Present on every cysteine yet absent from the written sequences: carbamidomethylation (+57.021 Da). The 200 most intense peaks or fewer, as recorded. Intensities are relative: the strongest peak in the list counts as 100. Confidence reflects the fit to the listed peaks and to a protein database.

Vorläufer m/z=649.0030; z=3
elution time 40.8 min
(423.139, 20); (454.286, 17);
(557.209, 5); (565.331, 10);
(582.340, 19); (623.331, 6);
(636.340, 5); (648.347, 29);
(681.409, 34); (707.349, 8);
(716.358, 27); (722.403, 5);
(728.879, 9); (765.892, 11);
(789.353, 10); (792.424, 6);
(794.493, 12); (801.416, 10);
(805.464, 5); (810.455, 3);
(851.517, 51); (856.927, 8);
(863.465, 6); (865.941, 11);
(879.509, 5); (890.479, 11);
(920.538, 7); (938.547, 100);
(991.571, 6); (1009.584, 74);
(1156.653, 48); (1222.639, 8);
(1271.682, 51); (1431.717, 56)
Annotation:
- y4, 454.286
- y5 +Q, 582.340
- y6 +V, 681.409
- y7 +L, 794.493
- y8 +G, 851.517
- y9 +S, 938.547
- y10 +A, 1009.584
- y11 +F, 1156.653
- y12 +D, 1271.682
- y12 2+, 636.340
- y13 +C, 1431.717
- y13 2+, 716.358
- y14 2+ +V, 765.892
- y15 2+ +A, 801.416
- y16 2+ +E, 865.941
- b7, 789.353
- y9-H2O, 920.538
- y10-H2O, 991.571
- y13-H2O 2+, 707.349
- y16-H2O 2+, 856.927
- internal CDF, 423.139
Top candidate: TLEAVCDFASGLVQIGHK, near certain
Monoisotopic mass: 1943.9775 Da; Share of listed intensity explained: 84%; Bond coverage: 13 of 17; Order not fixed by the main ion series: T1-L2, I15-K18

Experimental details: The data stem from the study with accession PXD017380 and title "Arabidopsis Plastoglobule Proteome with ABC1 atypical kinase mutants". The specimen is from Arabidopsis thaliana. Recorded for this sample: strain: Col-0; time: 2.5 weeks growth; medium: soil, 16 hour photoperiod. Digestion enzyme: trypsin. Measurements were performed with Q Exactive as the instrument.